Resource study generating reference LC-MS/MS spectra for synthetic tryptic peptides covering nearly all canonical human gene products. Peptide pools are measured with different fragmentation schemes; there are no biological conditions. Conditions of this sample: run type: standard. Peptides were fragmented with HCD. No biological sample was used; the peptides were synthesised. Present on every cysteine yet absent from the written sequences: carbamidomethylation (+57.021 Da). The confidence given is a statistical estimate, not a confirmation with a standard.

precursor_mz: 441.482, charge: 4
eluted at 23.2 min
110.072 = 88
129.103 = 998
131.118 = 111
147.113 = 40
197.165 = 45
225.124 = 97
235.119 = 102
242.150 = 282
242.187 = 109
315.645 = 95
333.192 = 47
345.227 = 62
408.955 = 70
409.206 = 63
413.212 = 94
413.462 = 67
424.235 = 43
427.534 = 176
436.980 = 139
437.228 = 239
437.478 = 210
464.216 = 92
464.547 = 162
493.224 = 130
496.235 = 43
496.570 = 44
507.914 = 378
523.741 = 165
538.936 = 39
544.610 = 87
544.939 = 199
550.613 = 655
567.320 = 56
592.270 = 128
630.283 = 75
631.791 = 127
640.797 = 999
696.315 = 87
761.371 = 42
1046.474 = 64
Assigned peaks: 147.113 [y1 +K], 333.192 [y2 +W], 493.224 [y3 +C], 630.283 [y4 +H], 315.645 [y4²⁺], 1046.474 [y8], 523.741 [y8²⁺], 592.270 [y9²⁺ +H], 640.797 [y10²⁺ +P], 427.534 [y10³⁺], 761.371 [y12²⁺ +IQ], 507.914 [y12³⁺], 550.613 [y13³⁺ +K], 413.212 [y13⁴⁺], 242.187 [b2 +LK], 567.320 [b10²⁺], 424.235 [b11³⁺ +H], 129.103 [y1-H2O], 631.791 [y10-H2O²⁺], 696.315 [y11-NH3²⁺], 436.980 [p-H2O⁴⁺], 437.228 [p-NH3⁴⁺], 235.119 [internal-PH], 242.150 [internal-IQ], 110.072 [imm H], 413.462 [y13⁴⁺ 13C], 437.478 [p-NH3⁴⁺ 13C]
ID: LKIQPHSSLEHCWK (99%)
Chemical formula: C79H123N23O21S; Calculated mass: 1761.8985 Da; Explained intensity: 83%; Backbone bonds with an ion: 9 of 13; Observed mass: 1761.899 Da